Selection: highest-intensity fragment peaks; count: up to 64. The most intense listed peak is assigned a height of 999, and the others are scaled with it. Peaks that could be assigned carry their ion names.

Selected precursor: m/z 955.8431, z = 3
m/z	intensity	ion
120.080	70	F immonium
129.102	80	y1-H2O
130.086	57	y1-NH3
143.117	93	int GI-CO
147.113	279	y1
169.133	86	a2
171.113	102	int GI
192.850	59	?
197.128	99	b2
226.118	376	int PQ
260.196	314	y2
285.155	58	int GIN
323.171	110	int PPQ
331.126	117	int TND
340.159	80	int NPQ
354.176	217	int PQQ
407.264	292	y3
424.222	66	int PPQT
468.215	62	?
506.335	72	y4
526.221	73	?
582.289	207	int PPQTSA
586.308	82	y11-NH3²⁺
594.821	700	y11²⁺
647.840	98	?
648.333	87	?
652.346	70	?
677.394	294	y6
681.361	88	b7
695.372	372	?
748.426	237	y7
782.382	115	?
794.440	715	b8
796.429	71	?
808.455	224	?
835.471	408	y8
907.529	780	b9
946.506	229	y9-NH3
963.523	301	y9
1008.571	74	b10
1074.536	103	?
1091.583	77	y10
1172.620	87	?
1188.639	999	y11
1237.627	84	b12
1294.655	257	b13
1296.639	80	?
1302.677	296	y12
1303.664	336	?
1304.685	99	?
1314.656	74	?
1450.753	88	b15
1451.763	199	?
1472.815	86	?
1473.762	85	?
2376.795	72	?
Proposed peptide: VPPQTSAIITNDGVGINPQQSAGNVFLK
Probability correct: 98%
PTMs: none
Chemical formula: C126H205N35O41
Calculated mass: 2864.5032 Da
Mass error: +1.5 ppm
Share of listed intensity explained: 78%
Bond coverage: 19 of 27
Precursor neutral mass: 2864.507 Da

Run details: Digested with trypsin. Instrument: Q Exactive.